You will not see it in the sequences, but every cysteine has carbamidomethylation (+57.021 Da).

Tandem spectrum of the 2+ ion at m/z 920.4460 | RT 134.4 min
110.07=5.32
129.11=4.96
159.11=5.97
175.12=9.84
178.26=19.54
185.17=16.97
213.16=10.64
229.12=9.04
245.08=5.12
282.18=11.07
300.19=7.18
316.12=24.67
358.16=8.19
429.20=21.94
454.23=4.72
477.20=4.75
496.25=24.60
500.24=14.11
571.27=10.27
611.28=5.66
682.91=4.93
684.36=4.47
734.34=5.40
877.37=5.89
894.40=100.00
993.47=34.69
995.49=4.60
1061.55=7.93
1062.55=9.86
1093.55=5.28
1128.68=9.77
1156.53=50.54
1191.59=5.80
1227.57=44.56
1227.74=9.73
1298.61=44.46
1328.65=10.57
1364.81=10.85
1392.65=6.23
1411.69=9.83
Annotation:
175.12,y1
229.12,b2
245.08,int. DE
316.12,int. DEA
358.16,b3
429.20,b4
496.25,y4
611.28,y5
684.36,b7
877.37,y8-NH3
894.40,y8
993.47,y9
1156.53,y10
1227.57,y11
1298.61,y12
1411.69,y13
Candidate sequences:
1. IDEALAAYVPGEDGYTR | 99%
Calculated mass: 1838.8687 Da; Mass error: +4.8 ppm; Explained intensity: 66%; Backbone bonds with an ion: 11 of 16; From protein: Probable oxidoreductase protein (RHE_PB00154, Q2K282); Protein positions: 281-297; Measured neutral mass: 1838.877 Da; Residues whose order the peaks leave open: I1-D2, P10-E12, G14-T16

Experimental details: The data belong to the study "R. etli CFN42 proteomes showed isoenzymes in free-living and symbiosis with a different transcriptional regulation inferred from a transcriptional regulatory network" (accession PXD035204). The sample was obtained from Rhizobium etli CFN 42. The sample: strain: CFN42; material: bacteroids from root nodules; setting: symbiosis with Phaseolus vulgaris; time: 18 days post-inoculation. The peptides come from proteins digested with trypsin. Acquisition details: instrument LTQ, fragmentation HCD.